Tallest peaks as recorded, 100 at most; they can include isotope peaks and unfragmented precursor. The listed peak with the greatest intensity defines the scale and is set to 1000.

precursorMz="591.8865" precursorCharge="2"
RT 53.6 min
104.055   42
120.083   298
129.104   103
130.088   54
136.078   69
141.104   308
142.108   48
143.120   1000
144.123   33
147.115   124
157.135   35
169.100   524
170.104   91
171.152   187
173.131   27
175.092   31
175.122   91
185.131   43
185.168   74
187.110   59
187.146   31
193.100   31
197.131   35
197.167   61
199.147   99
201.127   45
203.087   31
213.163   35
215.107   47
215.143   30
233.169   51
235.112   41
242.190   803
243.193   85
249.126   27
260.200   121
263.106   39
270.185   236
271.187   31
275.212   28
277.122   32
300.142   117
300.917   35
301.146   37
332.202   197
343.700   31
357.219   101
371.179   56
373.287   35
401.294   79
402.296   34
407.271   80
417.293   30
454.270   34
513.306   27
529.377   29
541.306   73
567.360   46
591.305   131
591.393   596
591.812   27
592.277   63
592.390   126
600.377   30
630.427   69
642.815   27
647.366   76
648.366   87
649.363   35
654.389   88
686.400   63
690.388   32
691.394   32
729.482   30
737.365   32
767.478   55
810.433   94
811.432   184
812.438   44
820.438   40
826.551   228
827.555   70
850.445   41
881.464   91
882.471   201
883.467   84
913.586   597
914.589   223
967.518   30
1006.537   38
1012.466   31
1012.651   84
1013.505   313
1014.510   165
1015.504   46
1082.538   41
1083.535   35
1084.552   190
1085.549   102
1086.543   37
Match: (cam)-IVSPVTGVLIK, good
Formula: C55H99N13O15; Bonds covered: 9 of 10; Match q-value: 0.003; Organism: Brochothrix thermosphacta
Ions assigned: 129.104 y1-H2O, 130.088 y1-NH3, 143.120 a1, 144.123 a1 isotope, 147.115 y1, 169.100 VS-H2O internal, 170.104 VS-H2O internal isotope, 173.131 VT-CO internal, 185.168 VL-CO internal, 187.110 VS internal, 197.131 PV internal, 201.127 VT internal, 213.163 VL internal, 242.190 a2, 243.193 a2 isotope, 260.200 y2, 270.185 b2, 271.187 b2 isotope, 357.219 b3, 373.287 y3, 454.270 b4, 529.377 y5, 567.360 PVTGVL internal, 630.427 y6, 654.389 b6, 826.551 y8, 827.555 y8 isotope, 913.586 y9, 914.589 y9 isotope, 1012.651 y10

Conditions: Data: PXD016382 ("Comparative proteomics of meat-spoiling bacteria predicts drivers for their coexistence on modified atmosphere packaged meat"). Experimental condition: material: bacterial cells; medium: meat simulation medium; time: exponential growth phase. For digestion, trypsin was used. Instrument: Q Exactive HF-X (fragmentation by HCD).